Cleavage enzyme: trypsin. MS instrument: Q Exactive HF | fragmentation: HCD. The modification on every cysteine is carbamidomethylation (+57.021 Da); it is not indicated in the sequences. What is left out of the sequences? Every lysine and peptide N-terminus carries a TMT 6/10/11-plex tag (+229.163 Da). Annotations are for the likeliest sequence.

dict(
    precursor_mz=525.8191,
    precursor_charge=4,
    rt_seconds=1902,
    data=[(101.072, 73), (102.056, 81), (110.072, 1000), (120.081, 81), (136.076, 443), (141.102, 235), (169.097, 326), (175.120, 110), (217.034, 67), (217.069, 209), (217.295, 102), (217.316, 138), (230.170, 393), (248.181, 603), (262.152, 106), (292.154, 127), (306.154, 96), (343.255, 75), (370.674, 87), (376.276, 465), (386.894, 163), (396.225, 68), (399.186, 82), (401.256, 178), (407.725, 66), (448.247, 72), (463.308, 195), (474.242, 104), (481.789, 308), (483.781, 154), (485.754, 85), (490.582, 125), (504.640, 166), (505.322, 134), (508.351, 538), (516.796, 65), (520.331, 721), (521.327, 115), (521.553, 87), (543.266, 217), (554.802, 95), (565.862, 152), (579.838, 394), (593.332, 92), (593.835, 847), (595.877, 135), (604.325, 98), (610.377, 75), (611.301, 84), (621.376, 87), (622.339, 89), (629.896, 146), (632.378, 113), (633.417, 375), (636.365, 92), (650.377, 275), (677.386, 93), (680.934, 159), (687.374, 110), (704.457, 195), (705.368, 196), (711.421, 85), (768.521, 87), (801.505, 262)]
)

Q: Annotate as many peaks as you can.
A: y1 +K 376.28, y2 +S 463.31, y3 +G 520.33, y4 +L 633.42, y5 +A 704.46, y6 +P 801.51, y6++ 401.26, b4++ 481.79, b6++ +SH 593.84, b6+++ 396.23, b7++ +L 650.38, b5-NH3++ 516.80, internal PA-CO 141.10, internal PA 169.10, immonium H 110.07, immonium Y 136.08, intact tag 230.17

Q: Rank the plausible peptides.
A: KYPDSHLPALGSK (confidence 0.99)